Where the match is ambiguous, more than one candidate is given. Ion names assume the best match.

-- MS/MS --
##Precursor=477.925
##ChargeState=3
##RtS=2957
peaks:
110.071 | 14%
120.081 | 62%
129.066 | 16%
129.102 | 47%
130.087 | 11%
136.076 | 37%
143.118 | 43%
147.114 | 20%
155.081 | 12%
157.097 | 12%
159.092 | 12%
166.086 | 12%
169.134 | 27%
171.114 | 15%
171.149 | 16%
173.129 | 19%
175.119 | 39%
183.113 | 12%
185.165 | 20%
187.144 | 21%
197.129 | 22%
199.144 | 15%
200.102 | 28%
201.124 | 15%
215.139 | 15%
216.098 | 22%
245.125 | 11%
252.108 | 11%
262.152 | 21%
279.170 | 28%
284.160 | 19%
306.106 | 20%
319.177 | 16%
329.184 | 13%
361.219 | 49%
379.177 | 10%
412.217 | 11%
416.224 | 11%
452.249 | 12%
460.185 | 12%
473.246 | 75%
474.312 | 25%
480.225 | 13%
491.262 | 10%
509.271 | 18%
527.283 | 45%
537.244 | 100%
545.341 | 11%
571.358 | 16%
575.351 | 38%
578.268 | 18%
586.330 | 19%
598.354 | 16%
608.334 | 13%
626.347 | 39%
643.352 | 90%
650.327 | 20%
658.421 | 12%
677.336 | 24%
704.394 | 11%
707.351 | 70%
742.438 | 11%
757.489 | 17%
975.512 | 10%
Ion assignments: 175.12 -> y1 +R, 379.18 -> y3 +M[+15.9949]G, 480.23 -> y4 +T, 537.24 -> y5 +G, 650.33 -> y6 +L, 707.35 -> y7 +G, 197.13 -> b2 +PV, 284.16 -> b3 +S, 527.28 -> b6 +SVG, 626.35 -> b7 +V, 416.22 -> y4-CH4SO, 586.33 -> y6-CH4SO, 643.35 -> y7-CH4SO, 473.25 -> y10-NH3^2, 452.25 -> b5-H2O, 509.27 -> b6-H2O, 608.33 -> b7-H2O, 169.13 -> a2, 598.35 -> a7, 329.18 -> internal GLGT
Candidates, best first:
#1 PVSSVGVVGLGTM[+15.9949]GR, 0.99
Mods: oxidation on M13
Formula: C60H106N18O20S
Share of listed intensity explained: 43%
Cleavages seen: 10 of 14
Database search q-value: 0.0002
Protein: Peroxisomal bifunctional enzyme (EHHADH, Q08426)
Residues: 296-310
Protein's organism: Homo sapiens
Order taken from the database: P1-V2, S4-G6, M13-G14

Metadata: Derived from Homo sapiens. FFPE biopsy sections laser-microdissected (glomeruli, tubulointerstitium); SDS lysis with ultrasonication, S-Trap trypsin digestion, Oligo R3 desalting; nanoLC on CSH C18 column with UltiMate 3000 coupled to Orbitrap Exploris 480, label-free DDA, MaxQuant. Enzymatic digestion was performed using trypsin. Fragmentation: HCD; instrument: Orbitrap Exploris 480.